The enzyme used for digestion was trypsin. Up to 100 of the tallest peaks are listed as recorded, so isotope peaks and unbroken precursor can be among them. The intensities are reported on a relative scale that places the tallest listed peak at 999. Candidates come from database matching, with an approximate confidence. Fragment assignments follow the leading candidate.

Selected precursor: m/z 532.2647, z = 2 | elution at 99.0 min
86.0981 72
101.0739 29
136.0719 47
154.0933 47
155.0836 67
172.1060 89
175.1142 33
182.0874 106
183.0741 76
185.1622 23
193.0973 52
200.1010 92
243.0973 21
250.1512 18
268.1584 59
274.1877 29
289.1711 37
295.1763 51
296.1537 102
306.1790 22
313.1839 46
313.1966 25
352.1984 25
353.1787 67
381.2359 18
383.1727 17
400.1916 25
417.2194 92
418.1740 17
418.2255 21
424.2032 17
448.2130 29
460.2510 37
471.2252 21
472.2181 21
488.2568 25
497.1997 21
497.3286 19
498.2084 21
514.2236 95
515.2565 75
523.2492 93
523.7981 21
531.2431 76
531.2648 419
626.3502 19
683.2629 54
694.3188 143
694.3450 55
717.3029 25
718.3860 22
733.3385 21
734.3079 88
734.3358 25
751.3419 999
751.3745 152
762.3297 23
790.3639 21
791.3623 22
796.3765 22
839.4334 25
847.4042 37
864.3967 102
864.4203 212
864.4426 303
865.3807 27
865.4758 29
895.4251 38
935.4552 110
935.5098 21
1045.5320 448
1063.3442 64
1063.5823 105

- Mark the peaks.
  y1 = 175.1142 | y3 = 417.2194 | y5 = 694.3188 | y6 = 751.3419 | y7 = 864.4203 | y8 = 935.4552 | b2 = 200.1010 | b3 = 313.1839 | y3-NH3 = 400.1916 | y6-NH3 = 734.3079 | y7-NH3 = 847.4042 | y7-NH3++ = 424.2032 | b2-H2O = 182.0874 | b2-NH3 = 183.0741 | b3-H2O = 295.1763 | b3-NH3 = 296.1537 | b4-H2O = 352.1984 | b4-NH3 = 353.1787 | b5-H2O = 515.2565 | a2 = 172.1060 | internal-IGYN = 448.2130 | Y immonium = 136.0719 | y3 13C = 418.2255

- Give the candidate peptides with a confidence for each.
  QAIGYNQNR
P(correct): 99%

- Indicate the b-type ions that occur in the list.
  b2 and b3.

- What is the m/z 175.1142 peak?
  m/z 175.1142 is y1: the last residue (R), charge 1+.